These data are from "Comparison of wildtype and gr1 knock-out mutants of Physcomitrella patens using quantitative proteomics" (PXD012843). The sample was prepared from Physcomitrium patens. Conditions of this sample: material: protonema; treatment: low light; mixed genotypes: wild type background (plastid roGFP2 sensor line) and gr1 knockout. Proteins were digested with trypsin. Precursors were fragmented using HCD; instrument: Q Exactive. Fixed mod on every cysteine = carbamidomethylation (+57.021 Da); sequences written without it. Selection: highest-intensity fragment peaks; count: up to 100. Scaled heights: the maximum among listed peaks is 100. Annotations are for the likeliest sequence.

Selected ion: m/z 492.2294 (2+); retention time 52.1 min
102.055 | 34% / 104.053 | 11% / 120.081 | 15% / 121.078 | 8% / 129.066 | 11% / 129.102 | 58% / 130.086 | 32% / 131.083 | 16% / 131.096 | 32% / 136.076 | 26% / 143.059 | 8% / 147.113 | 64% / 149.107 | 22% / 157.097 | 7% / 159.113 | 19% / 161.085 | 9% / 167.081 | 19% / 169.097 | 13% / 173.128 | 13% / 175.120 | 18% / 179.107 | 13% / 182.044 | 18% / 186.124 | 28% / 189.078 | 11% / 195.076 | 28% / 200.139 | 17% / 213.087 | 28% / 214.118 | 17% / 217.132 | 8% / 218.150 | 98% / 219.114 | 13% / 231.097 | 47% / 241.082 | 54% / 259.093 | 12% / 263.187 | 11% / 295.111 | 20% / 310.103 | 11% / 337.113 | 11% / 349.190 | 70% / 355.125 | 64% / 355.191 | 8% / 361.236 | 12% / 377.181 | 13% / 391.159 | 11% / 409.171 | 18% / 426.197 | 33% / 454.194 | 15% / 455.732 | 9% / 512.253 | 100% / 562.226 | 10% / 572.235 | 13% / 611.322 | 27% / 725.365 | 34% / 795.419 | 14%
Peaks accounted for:
147.11,y1 +K
218.15,y2 +A
349.19,y3 +M
512.25,y4 +Y
611.32,y5 +V
725.37,y6 +N
259.09,b2 +EE
129.10,y1-H2O
130.09,y1-NH3
200.14,y2-H2O
241.08,b2-H2O
355.13,b3-H2O
454.19,b4-H2O
102.06,a1
231.10,a2
186.12,int(NV-CO)
214.12,int(NV)
295.11,int(YM)
377.18,int(NVY)
104.05,imm. M
136.08,imm. Y
Leading candidate: EENVYMAK, probability 0.99
Molecular formula: C42H66N10O15S
Precursor mass error: +1.3 ppm
Explained intensity: 63%
Cleavages seen: 6 of 7
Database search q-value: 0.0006
Measured neutral mass: 982.444 Da
Stretches of unproven order: none